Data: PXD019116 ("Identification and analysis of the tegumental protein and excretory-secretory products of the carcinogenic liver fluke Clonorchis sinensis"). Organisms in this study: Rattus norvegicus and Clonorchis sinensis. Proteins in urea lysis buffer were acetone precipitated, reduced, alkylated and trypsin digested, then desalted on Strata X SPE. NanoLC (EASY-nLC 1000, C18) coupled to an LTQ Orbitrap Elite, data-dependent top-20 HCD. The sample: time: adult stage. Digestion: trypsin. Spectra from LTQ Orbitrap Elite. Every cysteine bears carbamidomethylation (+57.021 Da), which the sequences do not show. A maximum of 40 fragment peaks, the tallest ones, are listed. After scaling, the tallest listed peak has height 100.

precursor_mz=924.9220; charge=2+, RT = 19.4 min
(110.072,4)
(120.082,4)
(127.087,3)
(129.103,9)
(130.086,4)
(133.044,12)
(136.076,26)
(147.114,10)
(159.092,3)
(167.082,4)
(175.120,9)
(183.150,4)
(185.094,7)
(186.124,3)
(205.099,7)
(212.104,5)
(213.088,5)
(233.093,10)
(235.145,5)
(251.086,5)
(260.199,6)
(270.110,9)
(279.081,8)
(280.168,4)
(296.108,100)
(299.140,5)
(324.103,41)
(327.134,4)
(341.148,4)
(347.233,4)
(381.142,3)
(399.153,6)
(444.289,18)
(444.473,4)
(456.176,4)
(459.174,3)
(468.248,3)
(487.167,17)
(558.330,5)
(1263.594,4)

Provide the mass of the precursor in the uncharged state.
It comes to 1847.829 Da, via (m/z − 1.00728) × 2.

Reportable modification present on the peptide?
No, nothing to report.

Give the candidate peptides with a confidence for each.
CYYVGPDGESYNPSLK - confident

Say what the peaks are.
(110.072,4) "?"
(120.082,4) "?"
(127.087,3) "?"
(129.103,9) "y1-H2O"
(130.086,4) "y1-NH3"
(133.044,12) "a1"
(136.076,26) "immonium Y"
(147.114,10) "y1"
(159.092,3) "?"
(167.082,4) "int(PS-H2O)"
(175.120,9) "?"
(183.150,4) "?"
(185.094,7) "int(PS)"
(186.124,3) "?"
(205.099,7) "?"
(212.104,5) "int(NP)"
(213.088,5) "int(PD)"
(233.093,10) "?"
(235.145,5) "?"
(251.086,5) "?"
(260.199,6) "y2"
(270.110,9) "int(GPD)"
(279.081,8) "?"
(280.168,4) "?"
(296.108,100) "a2"
(299.140,5) "int(NPS)"
(324.103,41) "b2"
(327.134,4) "int(YY)"
(341.148,4) "?"
(347.233,4) "y3"
(381.142,3) "?"
(399.153,6) "int(PDGE)"
(444.289,18) "y4"
(444.473,4) "?"
(456.176,4) "?"
(459.174,3) "a3"
(468.248,3) "?"
(487.167,17) "b3"
(558.330,5) "y5"
(1263.594,4) "y12"

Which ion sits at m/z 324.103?
m/z 324.103 is b2: the first 2 residues (CY), charge 1+.